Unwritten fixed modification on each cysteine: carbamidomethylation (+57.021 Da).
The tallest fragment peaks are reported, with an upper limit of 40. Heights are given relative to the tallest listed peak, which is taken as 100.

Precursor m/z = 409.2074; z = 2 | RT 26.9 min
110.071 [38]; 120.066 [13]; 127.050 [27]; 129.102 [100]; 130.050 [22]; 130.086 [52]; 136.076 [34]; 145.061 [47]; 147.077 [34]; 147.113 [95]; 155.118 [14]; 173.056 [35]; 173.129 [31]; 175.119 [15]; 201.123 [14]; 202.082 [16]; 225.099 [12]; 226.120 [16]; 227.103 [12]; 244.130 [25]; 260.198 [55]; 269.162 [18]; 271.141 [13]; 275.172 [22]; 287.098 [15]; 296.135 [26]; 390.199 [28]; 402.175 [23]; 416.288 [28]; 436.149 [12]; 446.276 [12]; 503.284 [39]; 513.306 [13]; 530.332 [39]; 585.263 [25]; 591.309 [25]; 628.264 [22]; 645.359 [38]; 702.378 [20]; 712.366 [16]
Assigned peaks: 147.113 y1+ +K, 260.198 y2+ +L, 416.288 y4+ +GV, 530.332 y5+ +N, 645.359 y6+ +D, 702.378 y7+ +G, 173.056 b2+ +DG, 129.102 y1-H2O+, 130.086 y1-NH3+, 513.306 y5-NH3+, 145.061 a2+, 271.141 NGV internal, 287.098 GDN internal
Candidate sequences:
1. DGDNGVLK (almost certain)
Mods: none | Calculated mass: 816.3977 Da | Share of listed intensity explained: 48% | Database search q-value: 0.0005 | Protein match: Copine-3 (cpne1, A0A8M2BH47) | Protein positions: 473-480 | Residues the ladder does not order: G5-V6

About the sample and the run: Origin (species): Danio rerio. Zebrafish carrying CRISPR knockout alleles of naa80, the actin N-terminal acetyltransferase, were used to test whether Naa80 acetylates actins in vivo. Skeletal muscle, heart and gut from wild-type, heterozygous and homozygous (two allele) adult fish were analysed by shotgun proteomics to read actin N-terminal acetylation status. Recorded for this sample: material: gut; genotype: wild type. The proteins had been digested by trypsin. Instrument: Orbitrap Exploris 480; fragmentation: HCD.